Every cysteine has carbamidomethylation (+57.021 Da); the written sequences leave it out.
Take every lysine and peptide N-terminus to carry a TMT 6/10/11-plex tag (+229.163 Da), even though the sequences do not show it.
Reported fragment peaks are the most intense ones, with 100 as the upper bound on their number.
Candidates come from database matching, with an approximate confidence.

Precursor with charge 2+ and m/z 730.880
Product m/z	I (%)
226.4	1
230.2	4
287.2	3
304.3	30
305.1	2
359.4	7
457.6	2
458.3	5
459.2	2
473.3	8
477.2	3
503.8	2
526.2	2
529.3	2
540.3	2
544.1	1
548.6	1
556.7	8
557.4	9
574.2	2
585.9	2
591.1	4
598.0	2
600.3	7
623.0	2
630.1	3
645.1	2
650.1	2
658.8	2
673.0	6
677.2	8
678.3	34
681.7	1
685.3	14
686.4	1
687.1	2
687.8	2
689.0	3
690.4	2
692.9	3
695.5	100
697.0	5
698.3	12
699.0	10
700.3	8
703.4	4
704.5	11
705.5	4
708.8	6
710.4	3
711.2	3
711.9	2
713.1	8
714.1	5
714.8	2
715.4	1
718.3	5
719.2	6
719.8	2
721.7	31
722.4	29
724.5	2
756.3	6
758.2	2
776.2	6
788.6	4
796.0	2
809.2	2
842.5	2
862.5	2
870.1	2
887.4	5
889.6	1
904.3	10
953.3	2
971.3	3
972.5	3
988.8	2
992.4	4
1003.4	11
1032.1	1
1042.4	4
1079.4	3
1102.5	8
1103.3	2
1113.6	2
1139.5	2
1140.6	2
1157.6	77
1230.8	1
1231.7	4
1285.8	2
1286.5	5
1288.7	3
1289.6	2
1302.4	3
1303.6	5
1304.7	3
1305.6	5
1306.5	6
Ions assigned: 304.3 = y2, 776.2 = y7, 904.3 = y8, 1003.4 = y9, 1102.5 = y10, 359.4 = b1, 458.3 = b2, 557.4 = b3, 685.3 = b4, 756.3 = b5, 1042.4 = b8, 1157.6 = b9, 1286.5 = b10, 887.4 = y8-NH3, 529.3 = a3, 842.5 = a6, 721.7 = p-H2O^2, 459.2 = b2 13C, 686.4 = b4 13C, 1103.3 = y10 13C
Best match: EVVQANTADER
P(correct): 99%
Mods: only the fixed ones; Molecular formula: C57[13C]4H102N17[15N]O23; Share of listed intensity explained: 36%; Cleavages seen: 8 of 10; Protein: Sestrin-3 (Sesn3, Q9CYP7); Location: 48-58; Residues the ladder does not order: N6-A8

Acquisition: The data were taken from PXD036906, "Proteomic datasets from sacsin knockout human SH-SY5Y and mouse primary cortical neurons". Biological source: Mus musculus. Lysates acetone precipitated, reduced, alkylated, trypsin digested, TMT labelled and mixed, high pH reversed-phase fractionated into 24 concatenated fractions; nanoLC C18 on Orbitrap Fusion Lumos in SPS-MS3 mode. The proteins had been digested by trypsin. Tandem mass spectra were obtained by CID. Fragment m/z values are accurate only to about 0.5.